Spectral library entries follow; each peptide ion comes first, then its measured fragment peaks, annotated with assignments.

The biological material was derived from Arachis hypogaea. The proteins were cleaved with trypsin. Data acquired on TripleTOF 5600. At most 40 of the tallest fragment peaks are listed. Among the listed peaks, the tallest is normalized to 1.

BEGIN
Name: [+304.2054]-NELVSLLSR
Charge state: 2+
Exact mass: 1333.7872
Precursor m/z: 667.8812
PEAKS
• 136.076 (0.012)
• 159.092 (0.012)
• 175.119 (0.032) <y1>
• 201.183 (0.028)
• 219.195 (0.018)
• 245.125 (0.014) <y2-17>
• 419.252 (0.037) <b1>
• 451.319 (0.010)
• 548.293 (0.038) <b2>
• 562.308 (0.017)
• 575.335 (0.013)
• 575.354 (0.019) <y5>
• 661.368 (0.018)
• 661.392 (0.012) <b3>
• 674.399 (0.013)
• 674.427 (0.014) <y6>
• 675.392 (0.014)
• 719.367 (0.013)
• 760.435 (0.010)
• 760.459 (0.014) <b4>
• 787.505 (0.041) <y7>
• 829.450 (0.012)
• 829.488 (0.011) <b5-18>
• 847.477 (0.013) <b5>
• 916.547 (0.032) <y8>
• 960.562 (0.011) <b6>
• 1013.575 (0.015)
• 1030.592 (0.192)
• 1031.567 (0.015)
• 1116.610 (0.014)
• 1186.658 (0.015)
• 1188.670 (0.011)
• 1188.703 (0.019)
• 1190.697 (0.016)
• 1192.694 (0.018)
• 1316.781 (0.044)
• 1334.784 (1.000) <p>
• 2000.174 (0.027)
END
How sure: very strong

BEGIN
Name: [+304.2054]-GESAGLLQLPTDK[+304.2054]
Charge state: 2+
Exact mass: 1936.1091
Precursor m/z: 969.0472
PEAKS
• 141.095 (0.037)
• 145.102 (0.037)
• 201.181 (0.131)
• 203.187 (0.041)
• 219.188 (0.041)
• 305.210 (0.071) <cleaved tag>
• 362.232 (0.060) <b1>
• 404.268 (0.075)
• 404.292 (0.075)
• 451.321 (0.149) <y1>
• 491.277 (0.056) <b2>
• 517.350 (0.034)
• 578.328 (0.050) <b3>
• 706.355 (0.052) <b5>
• 707.382 (0.037)
• 764.416 (0.049)
• 764.435 (0.052) <y4>
• 764.461 (0.078)
• 776.460 (0.055)
• 776.487 (0.042)
• 819.423 (0.041)
• 819.462 (0.064) <b6>
• 877.537 (0.048) <y5>
• 889.541 (0.042)
• 889.567 (0.052)
• 889.595 (0.037)
• 932.516 (0.046) <b7>
• 949.555 (0.044)
• 960.521 (0.044) <p-17^2+>
• 1049.554 (0.100)
• 1049.610 (0.041)
• 1060.575 (0.053) <b8>
• 1118.668 (0.052) <y7>
• 1173.674 (0.096) <b9>
• 1173.737 (0.041)
• 1246.579 (0.062)
• 1274.572 (0.078)
• 1486.801 (0.072) <b12>
• 1937.073 (1.000)
• 1937.144 (0.955)
END
How sure: very strong

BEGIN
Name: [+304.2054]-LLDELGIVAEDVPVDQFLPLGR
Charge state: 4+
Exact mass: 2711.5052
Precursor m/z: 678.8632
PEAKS
• 136.076 (0.299)
• 153.099 (0.222)
• 169.138 (0.367)
• 187.114 (0.255)
• 201.105 (0.348)
• 219.191 (0.278)
• 255.091 (0.257)
• 259.084 (0.255)
• 259.098 (0.640)
• 312.165 (0.297)
• 316.110 (0.600) <int(AED)>
• 387.199 (0.277)
• 415.189 (0.306) <int(DELG)>
• 418.300 (0.479) <b1>
• 425.256 (0.392) <y4-17>
• 442.266 (0.552)
• 442.282 (0.469) <y4>
• 443.293 (0.356)
• 451.309 (0.255)
• 531.382 (0.350) <b2>
• 555.334 (0.222)
• 555.367 (0.467) <y5>
• 571.326 (0.252) <y10^2+>
• 608.354 (0.226)
• 646.403 (0.425) <b3>
• 702.427 (0.775) <y6>
• 775.437 (0.598) <b4>
• 775.474 (0.257)
• 776.470 (0.299)
• 830.475 (0.235) <y7>
• 888.530 (0.423) <b5>
• 945.489 (0.468)
• 945.515 (0.299) <y8>
• 945.544 (0.898)
• 945.567 (0.819) <b6>
• 946.596 (0.255)
• 1058.648 (1.000) <b7>
• 1141.624 (0.467) <y10>
• 1141.688 (0.255)
• 1142.649 (0.423)
END
How sure: very strong

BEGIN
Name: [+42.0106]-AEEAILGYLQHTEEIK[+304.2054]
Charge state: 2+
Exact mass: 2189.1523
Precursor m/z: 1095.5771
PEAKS
• 201.181 (0.227)
• 219.195 (0.171)
• 243.094 (0.189) <b2>
• 243.111 (0.100)
• 259.093 (0.244) <int(EE)>
• 305.212 (0.153) <cleaved tag>
• 330.130 (0.108) <int(EEA)>
• 334.174 (0.093) <int(LGY)>
• 372.144 (0.951) <b3>
• 443.170 (1.000) <b4>
• 443.188 (0.678)
• 451.316 (0.445) <y1>
• 556.258 (0.625) <b5>
• 556.282 (0.182)
• 564.406 (0.171) <y2>
• 669.332 (0.154) <b6>
• 669.370 (0.108)
• 693.439 (0.136) <y3>
• 726.360 (0.127) <b7>
• 726.382 (0.179)
• 842.411 (0.109)
• 874.503 (0.154) <y12^2+>
• 877.552 (0.092)
• 923.542 (0.200) <y5>
• 1043.504 (0.114)
• 1060.571 (0.334) <y6>
• 1060.621 (0.100)
• 1078.516 (0.091)
• 1089.600 (0.111)
• 1171.640 (0.136) <y7-17>
• 1188.677 (0.183) <y7>
• 1301.728 (0.108) <y8>
• 1301.786 (0.210)
• 1303.635 (0.125)
• 1416.753 (0.119)
• 1464.808 (0.101) <y9>
• 1464.814 (0.107)
• 1521.793 (0.135) <y10>
• 1634.960 (0.116) <y11>
• 2172.122 (0.270)
END
How sure: very strong